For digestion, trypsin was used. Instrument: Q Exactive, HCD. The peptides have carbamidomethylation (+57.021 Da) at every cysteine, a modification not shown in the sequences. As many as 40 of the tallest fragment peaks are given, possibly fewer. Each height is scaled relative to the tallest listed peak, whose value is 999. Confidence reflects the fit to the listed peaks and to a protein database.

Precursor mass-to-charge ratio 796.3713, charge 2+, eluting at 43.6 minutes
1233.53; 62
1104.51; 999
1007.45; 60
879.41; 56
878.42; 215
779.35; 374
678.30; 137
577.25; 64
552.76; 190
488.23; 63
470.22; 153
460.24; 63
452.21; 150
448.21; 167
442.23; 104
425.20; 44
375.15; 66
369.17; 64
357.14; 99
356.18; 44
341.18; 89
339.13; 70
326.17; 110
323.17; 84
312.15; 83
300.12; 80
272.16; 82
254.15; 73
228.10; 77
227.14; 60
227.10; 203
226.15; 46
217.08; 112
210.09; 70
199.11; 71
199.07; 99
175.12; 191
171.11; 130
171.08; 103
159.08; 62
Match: LGTSEPEVTTEGTN(+0.98)R
Confidence: 0.95
Also possible: n/a
Chemical formula: C64H106N18O29 | Calculated monoisotopic mass: 1590.7373 Da | Error: -5.8 ppm | Matched intensity: 74% | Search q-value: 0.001 | Observed mass: 1590.728 Da
Peak assignments:
- 175.12: y1
- 448.21: y4
- 577.25: y5
- 678.30: y6
- 779.35: y7
- 878.42: y8
- 1007.45: y9
- 1104.51: y10
- 552.76: y10++
- 171.11: b2
- 272.16: b3
- 488.23: b5
- 254.15: b3-H2O
- 341.18: b4-H2O
- 470.22: b5-H2O
- 460.24: a5
- 159.08: internal GT
- 199.07: internal SE-H2O
- 199.11: internal EP-CO
- 217.08: internal SE
- 227.10: internal EP
- 326.17: internal PEV
- 375.15: internal GTSE